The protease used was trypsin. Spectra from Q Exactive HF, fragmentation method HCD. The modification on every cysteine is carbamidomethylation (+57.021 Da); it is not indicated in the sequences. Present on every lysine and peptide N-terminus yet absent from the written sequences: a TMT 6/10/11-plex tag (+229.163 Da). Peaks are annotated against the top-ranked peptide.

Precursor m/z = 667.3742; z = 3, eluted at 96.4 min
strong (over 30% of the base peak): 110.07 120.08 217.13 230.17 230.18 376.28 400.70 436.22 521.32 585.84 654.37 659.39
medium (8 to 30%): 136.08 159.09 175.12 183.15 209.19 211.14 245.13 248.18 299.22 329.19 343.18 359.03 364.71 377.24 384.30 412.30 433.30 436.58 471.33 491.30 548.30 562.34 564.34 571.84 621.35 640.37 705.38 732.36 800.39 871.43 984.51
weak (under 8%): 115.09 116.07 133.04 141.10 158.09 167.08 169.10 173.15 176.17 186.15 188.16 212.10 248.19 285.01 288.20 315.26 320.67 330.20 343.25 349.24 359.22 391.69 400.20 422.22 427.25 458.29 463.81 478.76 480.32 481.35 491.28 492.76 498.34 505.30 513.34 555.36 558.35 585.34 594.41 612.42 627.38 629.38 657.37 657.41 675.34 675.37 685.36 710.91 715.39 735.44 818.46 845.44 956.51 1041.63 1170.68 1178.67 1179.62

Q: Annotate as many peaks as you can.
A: y1 +K at 376.28, y2 +D at 491.30, y3 +A at 562.34, y4 +P at 659.39, y4²⁺ at 330.20, b1 +F at 377.24, b2 +N at 491.28, b3 +G at 548.30, b4 +H at 685.36, b4²⁺ at 343.18, b5 +D at 800.39, b5²⁺ at 400.70, b6 +A at 871.43, b6²⁺ at 436.22, b7 +L at 984.51, b7²⁺ at 492.76, b5-H2O²⁺ at 391.69, a1 at 349.24, a4 at 657.37, a7 at 956.51, imm H at 110.07, imm F at 120.08, tag ion at 230.17

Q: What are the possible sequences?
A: FNGHDALPFIPADK (99%)

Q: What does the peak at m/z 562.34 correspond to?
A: It is y3 at m/z 562.34: the last 3 residues (ADK), charge 1+.

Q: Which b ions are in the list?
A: b1, b2, b3, b4, b5, b6 and b7.

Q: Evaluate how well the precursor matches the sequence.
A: The computed m/z is 667.3717; the error is therefore +3.7 ppm.

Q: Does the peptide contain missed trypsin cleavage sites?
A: No missed cleavages.